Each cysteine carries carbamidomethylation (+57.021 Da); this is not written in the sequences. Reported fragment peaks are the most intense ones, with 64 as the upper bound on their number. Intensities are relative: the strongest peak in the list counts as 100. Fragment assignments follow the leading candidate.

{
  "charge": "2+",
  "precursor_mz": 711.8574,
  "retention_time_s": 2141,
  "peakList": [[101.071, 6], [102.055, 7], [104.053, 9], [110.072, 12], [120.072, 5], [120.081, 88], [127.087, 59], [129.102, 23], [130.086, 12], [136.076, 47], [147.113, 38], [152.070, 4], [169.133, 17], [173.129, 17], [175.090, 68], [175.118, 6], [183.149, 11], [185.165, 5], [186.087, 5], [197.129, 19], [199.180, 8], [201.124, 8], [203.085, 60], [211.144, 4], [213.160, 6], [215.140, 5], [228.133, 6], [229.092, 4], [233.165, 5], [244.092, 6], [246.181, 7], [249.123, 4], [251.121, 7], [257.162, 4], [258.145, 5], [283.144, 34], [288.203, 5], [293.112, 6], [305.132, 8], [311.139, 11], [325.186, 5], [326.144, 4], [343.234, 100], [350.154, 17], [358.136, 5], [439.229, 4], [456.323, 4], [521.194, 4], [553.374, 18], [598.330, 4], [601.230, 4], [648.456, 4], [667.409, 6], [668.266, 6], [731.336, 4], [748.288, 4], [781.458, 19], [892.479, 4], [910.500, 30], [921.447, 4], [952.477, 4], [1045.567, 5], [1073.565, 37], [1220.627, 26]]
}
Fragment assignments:
* 147.113 = y1+
* 246.181 = y2+
* 343.234 = y3+
* 456.323 = y4+
* 553.374 = y5+
* 667.409 = y6+
* 781.458 = y7+
* 910.500 = y8+
* 1073.565 = y9+
* 1220.627 = y10+
* 203.085 = b2+
* 350.154 = b3+
* 129.102 = y1-H2O+
* 130.086 = y1-NH3+
* 175.090 = a2+
* 169.133 = internal PV-CO
* 183.149 = internal PI-CO
* 197.129 = internal PV
* 211.144 = internal PI
* 229.092 = internal NN
* 244.092 = internal EN
* 283.144 = internal FY-CO
* 293.112 = internal YE
* 311.139 = internal FY
* 325.186 = internal NPI
* 326.144 = internal NNP
* 358.136 = internal ENN
* 439.229 = internal NNPI
* 102.055 = imm(E)
* 104.053 = imm(M)
* 120.081 = imm(F)
* 136.076 = imm(Y)
ID: AMFYENNPIPVK - 99%
Modifications: none | Calculated mass: 1421.7013 Da | Error: -0.8 ppm | Bonds covered: 10 of 11 | Taxon: Pseudoramibacter alactolyticus | Observed mass: 1421.700 Da | Residues whose order the peaks leave open: A1-M2

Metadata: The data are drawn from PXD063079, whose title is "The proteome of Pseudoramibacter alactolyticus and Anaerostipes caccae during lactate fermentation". Species listed for the study: Anaerostipes caccae and Pseudoramibacter alactolyticus. Conditions of this sample: material: cells; time: mid-exponential phase. The digesting enzyme was trypsin. The instrument in this experiment was Q Exactive; ions were fragmented by HCD.